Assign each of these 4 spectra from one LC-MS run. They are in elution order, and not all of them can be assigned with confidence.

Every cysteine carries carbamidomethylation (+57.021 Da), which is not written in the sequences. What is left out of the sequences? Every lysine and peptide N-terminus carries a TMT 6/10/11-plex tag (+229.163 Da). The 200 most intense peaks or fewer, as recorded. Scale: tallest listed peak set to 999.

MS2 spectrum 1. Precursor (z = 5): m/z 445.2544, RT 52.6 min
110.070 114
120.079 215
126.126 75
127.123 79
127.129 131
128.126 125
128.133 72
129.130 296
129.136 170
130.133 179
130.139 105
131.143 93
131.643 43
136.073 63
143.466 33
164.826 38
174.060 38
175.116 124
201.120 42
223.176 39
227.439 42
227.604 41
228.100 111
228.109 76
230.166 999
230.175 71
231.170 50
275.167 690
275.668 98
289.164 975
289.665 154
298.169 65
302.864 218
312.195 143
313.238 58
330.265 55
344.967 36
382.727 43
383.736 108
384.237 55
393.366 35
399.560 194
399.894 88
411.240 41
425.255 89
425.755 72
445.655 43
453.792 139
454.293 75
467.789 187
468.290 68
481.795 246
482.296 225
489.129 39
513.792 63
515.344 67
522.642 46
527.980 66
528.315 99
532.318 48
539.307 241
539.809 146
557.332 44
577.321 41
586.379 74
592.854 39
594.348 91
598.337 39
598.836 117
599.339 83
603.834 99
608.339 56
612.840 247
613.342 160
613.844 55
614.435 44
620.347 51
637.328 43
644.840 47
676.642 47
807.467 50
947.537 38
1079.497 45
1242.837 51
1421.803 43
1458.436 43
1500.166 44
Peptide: LD(-18.01)HKFDLM(+15.99)YAKR
Match probability: 0.25
Identified fragments: H immonium at 110.070; F immonium at 120.079; reporter at 126.126; reporter at 127.123; reporter at 127.129; reporter at 128.126; reporter at 128.133; reporter at 129.130; reporter at 129.136; reporter at 130.133; reporter at 130.139; reporter at 131.143; Y immonium at 136.073; y1 at 175.116; cleaved tag at 230.166; cleaved tag iso1 at 231.170; b3++ at 289.164; b3++ iso1 at 289.665; b4+++ at 312.195; y4++ at 383.736; y4++ iso1 at 384.237; b6+++ at 399.560; b6+++ iso1 at 399.894; b4++ at 467.789; b4++ iso1 at 468.290; y6-CH4SO++ at 481.795; y6-CH4SO++ iso1 at 482.296; y6++ at 513.792; y2-NH3 at 515.344; b5-H2O++ at 532.318; b3 at 577.321; y3-NH3 at 586.379; b6++ at 598.836; b6++ iso1 at 599.339; y8-CH4SO++ at 612.840; y8-CH4SO++ iso1 at 613.342; y8-CH4SO++ iso2 at 613.844; internal KFD at 620.347; y8++ at 644.840

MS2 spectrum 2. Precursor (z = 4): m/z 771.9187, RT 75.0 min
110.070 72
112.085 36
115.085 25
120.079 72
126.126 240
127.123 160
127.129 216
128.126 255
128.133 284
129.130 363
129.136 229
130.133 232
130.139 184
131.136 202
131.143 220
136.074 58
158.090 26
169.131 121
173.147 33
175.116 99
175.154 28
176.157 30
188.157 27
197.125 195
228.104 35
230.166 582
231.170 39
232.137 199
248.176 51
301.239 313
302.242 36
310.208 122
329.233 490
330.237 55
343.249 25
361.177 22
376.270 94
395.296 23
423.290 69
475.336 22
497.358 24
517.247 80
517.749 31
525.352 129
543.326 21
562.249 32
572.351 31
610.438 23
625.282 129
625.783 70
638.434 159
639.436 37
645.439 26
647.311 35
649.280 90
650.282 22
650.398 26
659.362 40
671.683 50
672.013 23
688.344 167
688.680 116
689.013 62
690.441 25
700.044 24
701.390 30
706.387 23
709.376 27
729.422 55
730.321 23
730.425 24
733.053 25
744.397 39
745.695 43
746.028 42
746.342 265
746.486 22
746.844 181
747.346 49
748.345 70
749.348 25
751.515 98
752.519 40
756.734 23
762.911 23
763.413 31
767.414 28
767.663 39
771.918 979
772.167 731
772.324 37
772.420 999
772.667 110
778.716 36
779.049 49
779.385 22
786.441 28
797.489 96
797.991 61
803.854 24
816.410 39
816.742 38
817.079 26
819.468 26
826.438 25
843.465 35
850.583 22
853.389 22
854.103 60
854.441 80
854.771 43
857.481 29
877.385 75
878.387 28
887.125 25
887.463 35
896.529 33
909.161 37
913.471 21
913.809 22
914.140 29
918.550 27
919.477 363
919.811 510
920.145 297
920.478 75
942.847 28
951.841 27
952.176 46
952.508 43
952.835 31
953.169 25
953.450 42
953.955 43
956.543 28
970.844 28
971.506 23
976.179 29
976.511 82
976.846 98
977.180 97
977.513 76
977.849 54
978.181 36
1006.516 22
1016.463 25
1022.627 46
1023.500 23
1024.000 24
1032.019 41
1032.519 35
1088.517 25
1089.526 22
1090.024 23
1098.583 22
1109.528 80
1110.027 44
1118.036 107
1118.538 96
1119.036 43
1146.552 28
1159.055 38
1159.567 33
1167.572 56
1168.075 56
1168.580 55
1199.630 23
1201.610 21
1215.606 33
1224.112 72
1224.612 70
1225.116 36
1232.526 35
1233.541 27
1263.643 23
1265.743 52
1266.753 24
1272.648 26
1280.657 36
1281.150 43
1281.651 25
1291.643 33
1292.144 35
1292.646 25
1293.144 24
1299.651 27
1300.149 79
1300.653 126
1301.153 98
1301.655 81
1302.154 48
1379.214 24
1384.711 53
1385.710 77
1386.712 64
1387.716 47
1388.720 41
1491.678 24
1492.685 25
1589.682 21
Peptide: VPVILVGN(+0.98)KVDLESEREVSSNEGR
Match probability: 0.98
Modifications: deamidation on N8
Elemental formula: C127[13C]8H228N34[15N]2O45
Calculated mass: 3083.6868 Da
Source protein: Ras-related protein Rap-2a (Rap2a, Q80ZJ1)
Identified fragments: R-NH3 immonium at 112.085; reporter at 126.126; reporter at 127.123; reporter at 127.129; reporter at 128.126; reporter at 128.133; reporter at 129.130; reporter at 129.136; reporter at 130.133; reporter at 130.139; reporter at 131.136; reporter at 131.143; y1-NH3 at 158.090; internal PV-CO at 169.131; y1 at 175.116; internal PV at 197.125; cleaved tag at 230.166; cleaved tag iso1 at 231.170; y2 at 232.137; a1 at 301.239; a1 iso1 at 302.242; internal PVI at 310.208; b1 at 329.233; b1 iso1 at 330.237; y3 at 361.177; internal PVIL at 423.290; a3 at 497.358; y9++ at 517.247; y9++ iso1 at 517.749; b3 at 525.352; y5 at 562.249; internal N(+0.98)KV at 572.351; a4 at 610.438; y11++ at 625.282; y11++ iso1 at 625.783; b4 at 638.434; b4 iso1 at 639.436; y6 at 649.280; y6 iso1 at 650.282; y16+++ at 688.344; y16+++ iso1 at 688.680; y16+++ iso2 at 689.013; b9++ at 690.441; y18+++ at 745.695; y18+++ iso1 at 746.028; y13++ at 746.342; y13++ iso1 at 746.844; y13++ iso2 at 747.346; y7 at 748.345; y7 iso1 at 749.348; b5 at 751.515; b5 iso1 at 752.519; parent-H2O++++ at 767.414; parent-NH3++++ at 767.663; parent++++ at 771.918; parent++++ iso1 at 772.167; parent++++ iso2 at 772.420; parent++++ iso3 at 772.667; y19+++ at 778.716; y19+++ iso1 at 779.049; y19+++ iso2 at 779.385; b11++ at 797.489; b11++ iso1 at 797.991; y14++ at 803.854; y20+++ at 816.410; y20+++ iso1 at 816.742; y20+++ iso2 at 817.079; b6 at 850.583; y15++ at 853.389; y21+++ at 854.103; y21+++ iso1 at 854.441; y21+++ iso2 at 854.771; y8 at 877.385; y8 iso1 at 878.387; y22+++ at 887.125; y22+++ iso1 at 887.463; b13++ at 918.550; y23+++ at 919.477; y23+++ iso1 at 919.811; y23+++ iso2 at 920.145; y23+++ iso3 at 920.478; b22+++ at 951.841; b22+++ iso1 at 952.176; b22+++ iso2 at 952.508; b22+++ iso3 at 952.835; b23+++ at 970.844; y9-NH3 at 1016.463; b8 at 1022.627; y16-NH3++ at 1023.500; y16-NH3++ iso1 at 1024.000; y16++ at 1032.019; y16++ iso1 at 1032.519; y18-NH3++ at 1109.528; y18-NH3++ iso1 at 1110.027; y18++ at 1118.036; y18++ iso1 at 1118.538; y18++ iso2 at 1119.036; y19-NH3++ at 1159.055; y19-NH3++ iso1 at 1159.567; y19++ at 1167.572; y19++ iso1 at 1168.075; y19++ iso2 at 1168.580; y20-NH3++ at 1215.606; y20++ at 1224.112; y20++ iso1 at 1224.612; y20++ iso2 at 1225.116; y11-NH3 at 1232.526; y21++ at 1280.657; y21++ iso1 at 1281.150; y21++ iso2 at 1281.651; y13 at 1491.678; y13 iso1 at 1492.685; y14-NH3 at 1589.682

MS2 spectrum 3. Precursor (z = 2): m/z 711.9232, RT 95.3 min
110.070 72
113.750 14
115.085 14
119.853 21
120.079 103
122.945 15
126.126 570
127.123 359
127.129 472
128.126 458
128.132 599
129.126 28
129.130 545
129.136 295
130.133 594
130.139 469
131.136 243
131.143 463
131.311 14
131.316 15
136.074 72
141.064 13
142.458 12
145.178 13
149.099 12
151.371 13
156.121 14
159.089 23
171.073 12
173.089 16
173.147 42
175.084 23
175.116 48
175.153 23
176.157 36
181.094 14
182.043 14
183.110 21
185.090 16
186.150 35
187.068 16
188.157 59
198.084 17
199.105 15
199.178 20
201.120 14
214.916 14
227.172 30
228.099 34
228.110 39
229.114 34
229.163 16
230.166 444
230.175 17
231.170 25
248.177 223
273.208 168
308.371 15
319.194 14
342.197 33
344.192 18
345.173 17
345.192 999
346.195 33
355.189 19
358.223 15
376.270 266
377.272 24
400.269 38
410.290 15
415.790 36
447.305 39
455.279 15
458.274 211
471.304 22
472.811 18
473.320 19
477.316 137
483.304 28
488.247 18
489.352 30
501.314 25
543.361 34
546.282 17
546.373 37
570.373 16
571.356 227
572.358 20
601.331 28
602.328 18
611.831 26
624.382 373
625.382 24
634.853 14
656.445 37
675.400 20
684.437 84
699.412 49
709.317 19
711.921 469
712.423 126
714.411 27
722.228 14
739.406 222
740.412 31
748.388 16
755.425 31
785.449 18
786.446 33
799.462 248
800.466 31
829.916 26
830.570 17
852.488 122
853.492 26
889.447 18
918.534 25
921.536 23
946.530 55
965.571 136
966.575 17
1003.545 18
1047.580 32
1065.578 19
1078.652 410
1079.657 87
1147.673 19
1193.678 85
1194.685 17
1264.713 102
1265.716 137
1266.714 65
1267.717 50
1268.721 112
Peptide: N(+0.98)ILIDFTK
Match probability: 0.99
Modifications: deamidation on N1
Elemental formula: C61[13C]8H113N11[15N]2O18
Calculated mass: 1421.8536 Da
Identified fragments: F immonium at 120.079; reporter at 126.126; reporter at 127.123; reporter at 127.129; reporter at 128.126; reporter at 128.132; reporter at 129.126; reporter at 129.130; reporter at 129.136; reporter at 130.133; reporter at 130.139; reporter at 131.136; reporter at 131.143; internal IL-CO at 199.178; internal ID-CO at 201.120; internal IL at 227.172; internal ID at 229.114; cleaved tag at 230.166; cleaved tag iso1 at 231.170; internal LID at 342.197; b1 at 345.192; b1 iso1 at 346.195; y1 at 376.270; y1 iso1 at 377.272; internal ILID at 455.279; b2 at 458.274; y2 at 477.316; a3 at 543.361; b3 at 571.356; b3 iso1 at 572.358; y3 at 624.382; y3 iso1 at 625.382; a4 at 656.445; b4 at 684.437; parent++ at 711.921; parent++ iso1 at 712.423; y4 at 739.406; y4 iso1 at 740.412; b5 at 799.462; b5 iso1 at 800.466; y5 at 852.488; y5 iso1 at 853.492; a6 at 918.534; b6 at 946.530; y6 at 965.571; y6 iso1 at 966.575; b7 at 1047.580; y7 at 1078.652; y7 iso1 at 1079.657

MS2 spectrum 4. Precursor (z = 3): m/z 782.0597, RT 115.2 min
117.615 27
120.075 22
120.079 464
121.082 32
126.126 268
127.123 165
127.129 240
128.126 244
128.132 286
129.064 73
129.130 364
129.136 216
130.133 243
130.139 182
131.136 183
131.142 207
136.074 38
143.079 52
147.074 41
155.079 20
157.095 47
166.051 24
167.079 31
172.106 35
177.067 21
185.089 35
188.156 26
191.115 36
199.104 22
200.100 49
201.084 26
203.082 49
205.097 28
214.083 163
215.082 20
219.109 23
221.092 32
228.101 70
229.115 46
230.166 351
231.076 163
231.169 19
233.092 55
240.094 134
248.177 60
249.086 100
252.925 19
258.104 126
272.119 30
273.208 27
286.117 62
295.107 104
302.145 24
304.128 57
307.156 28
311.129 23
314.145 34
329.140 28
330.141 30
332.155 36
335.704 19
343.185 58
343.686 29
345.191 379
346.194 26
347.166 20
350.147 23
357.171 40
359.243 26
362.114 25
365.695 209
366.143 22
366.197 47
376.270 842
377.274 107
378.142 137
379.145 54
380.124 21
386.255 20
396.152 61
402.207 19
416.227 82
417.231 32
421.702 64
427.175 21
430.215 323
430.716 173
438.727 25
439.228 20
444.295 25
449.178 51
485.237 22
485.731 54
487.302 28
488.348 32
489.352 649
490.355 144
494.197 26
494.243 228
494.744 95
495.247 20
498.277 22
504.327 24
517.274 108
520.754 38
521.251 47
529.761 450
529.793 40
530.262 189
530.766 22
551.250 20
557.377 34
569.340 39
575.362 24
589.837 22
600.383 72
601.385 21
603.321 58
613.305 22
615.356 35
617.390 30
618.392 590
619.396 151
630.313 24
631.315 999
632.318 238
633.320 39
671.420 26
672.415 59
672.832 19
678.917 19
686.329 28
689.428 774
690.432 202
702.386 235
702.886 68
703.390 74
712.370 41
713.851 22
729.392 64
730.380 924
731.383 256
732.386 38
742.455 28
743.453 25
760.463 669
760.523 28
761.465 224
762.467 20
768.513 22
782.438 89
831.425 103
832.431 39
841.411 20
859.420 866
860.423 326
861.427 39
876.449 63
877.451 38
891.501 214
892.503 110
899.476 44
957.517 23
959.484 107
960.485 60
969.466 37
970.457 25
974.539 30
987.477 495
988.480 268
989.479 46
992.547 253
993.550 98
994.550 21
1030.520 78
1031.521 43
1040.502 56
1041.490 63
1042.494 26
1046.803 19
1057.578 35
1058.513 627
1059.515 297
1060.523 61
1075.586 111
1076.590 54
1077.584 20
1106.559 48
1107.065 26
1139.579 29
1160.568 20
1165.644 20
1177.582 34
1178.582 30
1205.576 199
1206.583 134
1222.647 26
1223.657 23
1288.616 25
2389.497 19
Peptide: N(+0.98)ATNVEQAFM(+15.99)TMAAEIK
Match probability: 0.99
Modifications: deamidation on N1 and oxidation on M10
Elemental formula: C95[13C]8H168N22[15N]2O33S2
Calculated mass: 2343.1856 Da
Source protein: Ras-related protein Rab-1B (Rab1b, Q9D1G1)
Identified fragments: F immonium at 120.079; F immonium iso1 at 121.082; reporter at 126.126; reporter at 127.123; reporter at 127.129; reporter at 128.126; reporter at 128.132; reporter at 129.130; reporter at 129.136; reporter at 130.133; reporter at 130.139; reporter at 131.136; reporter at 131.142; internal AA at 143.079; internal QA-CO at 172.106; internal AF-CO at 191.115; internal QA at 200.100; internal AE at 201.084; internal MA at 203.082; internal TM-CO at 205.097; internal TM-H2O at 215.082; internal AF at 219.109; internal M(+15.99)T-CO at 221.092; internal VE at 229.115; cleaved tag at 230.166; internal M(+15.99)T-H2O at 231.076; cleaved tag iso1 at 231.169; internal TM at 233.092; internal EQ-H2O at 240.094; internal M(+15.99)T at 249.086; internal EQ at 258.104; internal AAE at 272.119; internal TMA-H2O at 286.117; internal FM(+15.99) at 295.107; internal TMA at 304.128; internal EQA-H2O at 311.129; internal EQA at 329.140; b1 at 345.191; b1 iso1 at 346.194; internal QAF at 347.166; internal VEQ at 357.171; y1-NH3 at 359.243; internal M(+15.99)TM-H2O at 362.114; internal AFM(+15.99) at 366.143; y1 at 376.270; y1 iso1 at 377.274; internal FM(+15.99)T-H2O at 378.142; internal FM(+15.99)T-H2O iso1 at 379.145; internal M(+15.99)TM at 380.124; internal FM(+15.99)T at 396.152; b2 at 416.227; b2 iso1 at 417.231; y2 at 489.352; y2 iso1 at 490.355; internal QAFM(+15.99) at 494.197; b3 at 517.274; y3-H2O at 600.383; y3-H2O iso1 at 601.385; a4 at 603.321; b4-H2O at 613.305; y3 at 618.392; y3 iso1 at 619.396; b4 at 631.315; b4 iso1 at 632.318; b4 iso2 at 633.320; y4-H2O at 671.420; y4 at 689.428; y4 iso1 at 690.432; a5 at 702.386; a5 iso1 at 703.390; b5-H2O at 712.370; b5 at 730.380; b5 iso1 at 731.383; b5 iso2 at 732.386; y5-H2O at 742.455; y5-H2O iso1 at 743.453; y5 at 760.463; y5 iso1 at 761.465; y5 iso2 at 762.467; a6 at 831.425; a6 iso1 at 832.431; b6-H2O at 841.411; b6 at 859.420; b6 iso1 at 860.423; b6 iso2 at 861.427; y6 at 891.501; y6 iso1 at 892.503; a7 at 959.484; a7 iso1 at 960.485; b7-H2O at 969.466; b7-NH3 at 970.457; y7-H2O at 974.539; b7 at 987.477; b7 iso1 at 988.480; b7 iso2 at 989.479; y7 at 992.547; y7 iso1 at 993.550; y7 iso2 at 994.550; a8 at 1030.520; a8 iso1 at 1031.521; b8-H2O at 1040.502; b8-NH3 at 1041.490; b8-NH3 iso1 at 1042.494; b8 at 1058.513; b8 iso1 at 1059.515; b8 iso2 at 1060.523; y8-CH4SO at 1075.586; y8-CH4SO iso1 at 1076.590; y8-CH4SO iso2 at 1077.584; y8 at 1139.579; a9 at 1177.582; a9 iso1 at 1178.582; b9 at 1205.576; b9 iso1 at 1206.583; y9-CH4SO at 1222.647; y9-CH4SO iso1 at 1223.657; b10-CH4SO at 1288.616

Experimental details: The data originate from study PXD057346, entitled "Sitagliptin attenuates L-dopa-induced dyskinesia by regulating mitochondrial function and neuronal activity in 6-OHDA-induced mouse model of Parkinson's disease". This sample is of Mus musculus origin. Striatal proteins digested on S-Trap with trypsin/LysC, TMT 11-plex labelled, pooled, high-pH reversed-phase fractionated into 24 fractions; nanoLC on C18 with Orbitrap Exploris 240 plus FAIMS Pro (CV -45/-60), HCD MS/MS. The sample: run type: fraction series; material: striatum; mixed conditions: vehicle + L-dopa and sitagliptin + L-dopa; fraction: fraction 05. Proteolytic enzyme: trypsin. Note that the data were acquired on Orbitrap Exploris 240 with HCD fragmentation.